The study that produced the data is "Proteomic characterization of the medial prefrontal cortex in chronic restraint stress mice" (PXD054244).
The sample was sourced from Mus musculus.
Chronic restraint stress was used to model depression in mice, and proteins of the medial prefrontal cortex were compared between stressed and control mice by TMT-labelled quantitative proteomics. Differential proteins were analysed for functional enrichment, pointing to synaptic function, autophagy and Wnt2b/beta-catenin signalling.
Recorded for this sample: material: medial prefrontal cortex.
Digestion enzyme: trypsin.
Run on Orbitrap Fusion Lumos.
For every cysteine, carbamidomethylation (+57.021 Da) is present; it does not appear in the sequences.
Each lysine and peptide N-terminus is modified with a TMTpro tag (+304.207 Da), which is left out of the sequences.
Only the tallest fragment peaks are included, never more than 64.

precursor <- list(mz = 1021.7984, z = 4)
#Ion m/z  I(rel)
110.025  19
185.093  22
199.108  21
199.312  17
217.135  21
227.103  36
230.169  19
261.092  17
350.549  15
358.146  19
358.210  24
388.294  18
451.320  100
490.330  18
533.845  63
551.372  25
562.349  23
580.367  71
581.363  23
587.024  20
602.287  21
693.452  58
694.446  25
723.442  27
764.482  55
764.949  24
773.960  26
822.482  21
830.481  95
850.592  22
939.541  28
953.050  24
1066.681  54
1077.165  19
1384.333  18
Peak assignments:
internal-SP: 185.09
internal-TP: 199.11
internal-PE: 227.10
internal-EM: 261.09
internal-PEM: 358.15
y1: 451.32
b3²⁺: 490.33
b4²⁺: 533.85
y2-H2O: 562.35
y2: 580.37
internal-PFLED: 602.29
y3: 693.45
y4: 764.48
b9-NH3²⁺: 764.95
b10²⁺: 830.48
b2: 850.59
b4: 1066.68
Proposed sequence: KLESPPPSTNPFLEDETTPEMEELALEK (confidence 90%)
Mods: only the fixed ones
Formula: C163[13C]21H294N34[15N]6O60S
Intensity explained: 65%
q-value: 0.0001
Protein match: Vacuolar protein sorting-associated protein 53 homolog (Vps53, Q8CCB4)